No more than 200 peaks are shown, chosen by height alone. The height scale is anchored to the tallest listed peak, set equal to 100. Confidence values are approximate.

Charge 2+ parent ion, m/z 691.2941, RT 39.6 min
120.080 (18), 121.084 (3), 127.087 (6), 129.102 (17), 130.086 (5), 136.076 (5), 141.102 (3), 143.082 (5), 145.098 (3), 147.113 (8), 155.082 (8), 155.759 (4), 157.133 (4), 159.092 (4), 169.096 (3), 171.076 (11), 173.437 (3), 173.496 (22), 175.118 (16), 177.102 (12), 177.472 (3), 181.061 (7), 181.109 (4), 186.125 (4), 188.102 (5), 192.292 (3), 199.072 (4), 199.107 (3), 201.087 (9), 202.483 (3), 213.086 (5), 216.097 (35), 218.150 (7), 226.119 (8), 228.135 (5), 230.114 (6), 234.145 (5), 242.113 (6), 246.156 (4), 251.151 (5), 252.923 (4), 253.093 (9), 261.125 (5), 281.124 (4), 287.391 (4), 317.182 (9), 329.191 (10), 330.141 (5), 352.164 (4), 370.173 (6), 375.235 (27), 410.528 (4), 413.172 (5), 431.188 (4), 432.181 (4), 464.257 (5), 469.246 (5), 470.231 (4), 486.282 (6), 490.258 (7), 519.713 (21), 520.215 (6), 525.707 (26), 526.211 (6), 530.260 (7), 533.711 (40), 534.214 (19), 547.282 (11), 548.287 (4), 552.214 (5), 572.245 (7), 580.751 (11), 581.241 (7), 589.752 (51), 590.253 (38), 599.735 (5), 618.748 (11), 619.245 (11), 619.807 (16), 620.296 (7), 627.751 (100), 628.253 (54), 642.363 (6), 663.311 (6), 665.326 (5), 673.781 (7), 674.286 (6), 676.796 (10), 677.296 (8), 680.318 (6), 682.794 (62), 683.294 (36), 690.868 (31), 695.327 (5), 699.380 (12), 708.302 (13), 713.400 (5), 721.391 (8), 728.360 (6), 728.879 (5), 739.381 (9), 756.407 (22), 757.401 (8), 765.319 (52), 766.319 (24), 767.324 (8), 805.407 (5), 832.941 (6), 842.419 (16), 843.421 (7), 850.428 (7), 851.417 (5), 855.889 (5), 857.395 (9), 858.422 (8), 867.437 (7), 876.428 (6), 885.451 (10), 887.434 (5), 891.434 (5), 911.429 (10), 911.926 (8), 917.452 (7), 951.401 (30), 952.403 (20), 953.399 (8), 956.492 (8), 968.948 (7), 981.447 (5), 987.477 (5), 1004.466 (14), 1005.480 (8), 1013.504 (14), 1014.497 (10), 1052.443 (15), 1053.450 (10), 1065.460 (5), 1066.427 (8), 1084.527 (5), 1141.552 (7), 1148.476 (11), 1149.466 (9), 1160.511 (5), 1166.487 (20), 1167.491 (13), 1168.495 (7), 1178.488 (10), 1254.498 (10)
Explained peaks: y1 175.12 | y3 375.24 | y4 490.26 | y5 547.28 | y6 708.30 | y7 765.32 | y8 951.40 | y9 1052.44 | y10 1166.49 | b2 216.10 | b3 330.14 | b4 431.19 | y5-NH3 530.26 | y10-H2O 1148.48 | b2-NH3 199.07 | b4-H2O 413.17 | a2 188.10 | imm. W 159.09 | y5 M+1 548.29 | y7 M+1 766.32 | y7 M+2 767.32 | y8 M+1 952.40 | y8 M+2 953.40 | y9 M+1 1053.45 | y10 M+1 1167.49 | y10 M+2 1168.50
Best match: SQNTWGC(cm)GN(deam)SLR
Reliability: 0.98
Modifications: carboxymethylation on C7 and deamidation on N9
Calculated mass: 1380.5728 Da
Precursor error: +0.6 ppm
Matched intensity: 22%
Bond coverage: 9 of 11
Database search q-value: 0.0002
Observed mass: 1380.574 Da

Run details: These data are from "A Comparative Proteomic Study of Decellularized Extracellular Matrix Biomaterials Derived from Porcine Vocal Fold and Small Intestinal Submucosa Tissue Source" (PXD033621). The sample was sourced from Sus scrofa. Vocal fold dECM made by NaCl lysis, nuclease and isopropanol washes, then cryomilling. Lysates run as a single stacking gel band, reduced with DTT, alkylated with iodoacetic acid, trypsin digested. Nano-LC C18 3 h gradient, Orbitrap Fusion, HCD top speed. Experimental condition: material: vocal fold; treatment: decellularized. Proteins were subjected to digestion with trypsin. Analysis was carried out on Orbitrap Fusion.